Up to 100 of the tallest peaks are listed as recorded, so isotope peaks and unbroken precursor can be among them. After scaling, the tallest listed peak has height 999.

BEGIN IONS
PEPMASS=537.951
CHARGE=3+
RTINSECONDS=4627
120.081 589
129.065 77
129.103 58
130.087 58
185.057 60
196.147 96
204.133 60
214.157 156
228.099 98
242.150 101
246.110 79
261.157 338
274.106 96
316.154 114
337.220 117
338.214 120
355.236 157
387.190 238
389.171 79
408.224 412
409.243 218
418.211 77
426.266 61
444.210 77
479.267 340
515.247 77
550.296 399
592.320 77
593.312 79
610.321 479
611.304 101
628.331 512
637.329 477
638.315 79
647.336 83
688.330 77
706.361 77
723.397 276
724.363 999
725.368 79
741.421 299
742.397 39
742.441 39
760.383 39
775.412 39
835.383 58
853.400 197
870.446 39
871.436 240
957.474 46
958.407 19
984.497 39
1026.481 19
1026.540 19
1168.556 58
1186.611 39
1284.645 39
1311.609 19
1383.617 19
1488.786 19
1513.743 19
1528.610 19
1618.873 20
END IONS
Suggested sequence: QILASDLFSSAAFGGK, very strong, 99%
Modifications: none
Monoisotopic mass: 1610.8304 Da
Explained intensity: 81%
Bond coverage: 13 of 15
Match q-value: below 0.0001
Fragment assignments:
  204.133 y2+ +GK
  261.157 y3+ +G
  408.224 y4+ +F
  479.267 y5+ +A
  550.296 y6+ +A
  637.329 y7+ +S
  724.363 y8+ +S
  871.436 y9+ +F
  984.497 y10+ +L
  742.397 y15++
  242.150 b2+ +QI
  355.236 b3+ +L
  426.266 b4+ +A
  628.331 b6+ +SD
  741.421 b7+ +L
  129.103 y1-H2O+
  130.087 y1-NH3+
  706.361 y8-H2O+
  1168.556 y12-H2O+
  337.220 b3-H2O+
  338.214 b3-NH3+
  409.243 b4-NH3+
  610.321 b6-H2O+
  611.304 b6-NH3+
  723.397 b7-H2O+
  1186.611 b12-H2O+
  214.157 a2+
  228.099 int. SSA-H2O
  246.110 int. SSA
  274.106 int. ASD
  387.190 int. LASD
  120.081 immonium F
  725.368 y8+ isotope

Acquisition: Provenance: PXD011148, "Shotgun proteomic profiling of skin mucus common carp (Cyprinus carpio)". Biological source: Cyprinus carpio. Experimental condition: material: skin mucus; treatment: Ichthyophthirius multifiliis exposure by cohabitation; time: 1 day post-exposure; group: exposed 1 day. Digestion of the proteins employed trypsin. Measurements were performed with TripleTOF 5600 as the instrument.